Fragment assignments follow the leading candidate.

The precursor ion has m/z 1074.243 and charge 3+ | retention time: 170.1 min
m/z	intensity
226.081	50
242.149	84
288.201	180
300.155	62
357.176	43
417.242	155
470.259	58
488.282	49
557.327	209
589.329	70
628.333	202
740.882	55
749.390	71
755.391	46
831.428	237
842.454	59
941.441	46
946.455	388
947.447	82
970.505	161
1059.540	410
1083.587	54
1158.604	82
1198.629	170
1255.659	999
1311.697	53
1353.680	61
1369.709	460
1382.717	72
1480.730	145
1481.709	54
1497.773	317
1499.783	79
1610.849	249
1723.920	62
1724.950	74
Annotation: 1255.66 [y11], 1369.71 [y12], 1059.54 [y9], 946.46 [y8], 1497.77 [b14], 1610.85 [b15], 831.43 [y7], 557.33 [b5], 628.33 [y11 2+], 288.20 [y2], 1198.63 [b11], 970.51 [b9], 417.24 [y3], 1480.73 [b14-NH3], 242.15 [internal-LQ], 1158.60 [y10], 749.39 [b14 2+], 589.33 [y5], 300.16 [internal-DLA], 1723.92 [b16], 842.45 [b8], 470.26 [internal-DLQL], 740.88 [b14-NH3 2+], 1083.59 [b10], 1311.70 [b12], 488.28 [y4], 357.18 [internal-DLQ]
Candidate: KDTVIGDLQLDLADLLQNPVLDNQTAELR
Confidence in the match: 0.99
PTMs: none
Theoretical neutral mass: 3219.6987 Da
Intensity explained: 90%
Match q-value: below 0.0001
Protein's organism: Saccharomyces cerevisiae
Measured neutral mass: 3219.707 Da

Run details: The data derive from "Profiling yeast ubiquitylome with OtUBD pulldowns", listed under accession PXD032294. The sample was obtained from Saccharomyces cerevisiae. The sample: material: whole cell lysate, affinity pulldown eluate; medium: YPD; time: mid-exponential phase. The peptides come from proteins digested with trypsin. Analysis was carried out on Q Exactive.